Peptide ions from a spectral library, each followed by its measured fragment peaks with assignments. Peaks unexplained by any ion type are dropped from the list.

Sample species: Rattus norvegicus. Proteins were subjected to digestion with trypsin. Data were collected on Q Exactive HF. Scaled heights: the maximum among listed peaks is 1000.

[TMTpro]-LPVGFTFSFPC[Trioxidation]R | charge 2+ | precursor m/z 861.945
120.081 ... 59 [immonium F]
175.119 ... 680 [y_1]
305.214 ... 132 [whole tag]
326.113 ... 483 [y_2]
390.304 ... 166 [a_1]
418.298 ... 580 [b_1]
423.165 ... 1000 [y_3]
570.234 ... 70 [y_4]
614.419 ... 123 [b_3]
671.442 ... 78 [b_4]
818.515 ... 117 [b_5]
919.559 ... 89 [b_6]
1066.624 ... 132 [b_7]
1135.648 ... 83 [b_8-18]
1153.659 ... 97 [b_8]
Confidence in the match: 90%